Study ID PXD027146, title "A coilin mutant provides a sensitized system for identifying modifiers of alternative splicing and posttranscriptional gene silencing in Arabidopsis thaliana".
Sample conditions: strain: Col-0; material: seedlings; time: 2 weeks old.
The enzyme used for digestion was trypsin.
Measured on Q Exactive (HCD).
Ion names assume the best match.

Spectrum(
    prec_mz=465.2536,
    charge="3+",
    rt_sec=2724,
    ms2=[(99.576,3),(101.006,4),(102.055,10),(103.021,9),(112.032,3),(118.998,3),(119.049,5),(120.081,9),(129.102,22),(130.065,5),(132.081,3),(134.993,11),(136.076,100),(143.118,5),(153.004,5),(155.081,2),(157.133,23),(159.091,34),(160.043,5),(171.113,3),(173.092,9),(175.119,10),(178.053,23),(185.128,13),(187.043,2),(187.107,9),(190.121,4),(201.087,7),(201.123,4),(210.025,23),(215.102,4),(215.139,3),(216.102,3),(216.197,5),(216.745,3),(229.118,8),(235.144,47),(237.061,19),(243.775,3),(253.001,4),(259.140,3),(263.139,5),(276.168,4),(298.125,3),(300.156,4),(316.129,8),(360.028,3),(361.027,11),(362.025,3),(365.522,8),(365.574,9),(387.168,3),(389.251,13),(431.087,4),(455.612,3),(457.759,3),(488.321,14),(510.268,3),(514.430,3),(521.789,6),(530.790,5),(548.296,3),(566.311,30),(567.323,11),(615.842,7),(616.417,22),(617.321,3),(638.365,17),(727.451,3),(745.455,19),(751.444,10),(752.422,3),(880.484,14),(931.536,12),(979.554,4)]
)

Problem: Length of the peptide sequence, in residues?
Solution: Residues: 11.

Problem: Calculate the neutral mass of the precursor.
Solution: First m/z − 1.00728, then × 3: 1392.739 Da.

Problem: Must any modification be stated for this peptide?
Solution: None.

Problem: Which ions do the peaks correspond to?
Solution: 175.12: y(1), 276.17: y(2), 389.25: y(3), 488.32: y(4), 616.42: y(5), 745.46: y(6), 931.54: y(7), 530.79: y(8)^2+, 566.31: y(9)^2+, 615.84: y(10)^2+, 263.14: b(2), 259.14: y(2)-NH3, 727.45: y(6)-H2O, 457.76: y(7)-NH3^2+, 521.79: y(8)-H2O^2+, 235.14: a(2), 143.12: internal-VA-CO, 171.11: internal-VA, 173.09: internal-AE-CO, 201.09: internal-AE, 215.14: internal-IT, 300.16: internal-VAE, 316.13: internal-EW, 387.17: internal-AEW, 102.06: imm(E), 136.08: imm(Y), 159.09: imm(W)

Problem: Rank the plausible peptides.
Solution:
1. YVAEWEKVITR (0.99)

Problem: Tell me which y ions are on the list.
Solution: y1, y2, y3, y4, y5, y6, y7, y8, y9 and y10.